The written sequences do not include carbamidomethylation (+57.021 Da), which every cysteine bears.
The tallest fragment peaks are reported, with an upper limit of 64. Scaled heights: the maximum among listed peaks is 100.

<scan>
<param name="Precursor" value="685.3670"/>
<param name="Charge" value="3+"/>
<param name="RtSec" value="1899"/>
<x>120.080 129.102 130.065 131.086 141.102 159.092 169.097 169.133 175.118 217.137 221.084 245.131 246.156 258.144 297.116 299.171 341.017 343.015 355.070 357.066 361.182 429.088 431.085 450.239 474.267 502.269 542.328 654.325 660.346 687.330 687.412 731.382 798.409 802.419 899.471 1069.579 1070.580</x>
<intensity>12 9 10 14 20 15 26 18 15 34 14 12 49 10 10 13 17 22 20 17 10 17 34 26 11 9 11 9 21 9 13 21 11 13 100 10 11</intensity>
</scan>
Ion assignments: 141.102 is internal-PA-CO | 159.092 is Imm-W | 169.097 is internal-PA | 175.118 is y1 | 217.137 is a2 | 245.131 is b2 | 246.156 is y2 | 258.144 is internal-SAV | 299.171 is internal-QGL | 361.182 is y3 | 450.239 is y8^2 | 474.267 is y4 | 502.269 is b5 | 654.325 is internal-PAAWLD | 660.346 is y5 | 731.382 is y6 | 802.419 is y7 | 899.471 is y8 | 1069.579 is y10 | 1070.580 is y10 iso1
Top hit: LMSAVLNQQGLPAAWLDAR (99%)
PTMs: none
Elemental formula: C91H148N26O26S
Error: +0.6 ppm
Bonds covered: 11 of 18
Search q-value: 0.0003

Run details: Sample conditions: material: biological traces on historical clothing; extract: SDS-PAGE single band, trypsin digest. The digest was prepared with trypsin. Instrument | Orbitrap Astral.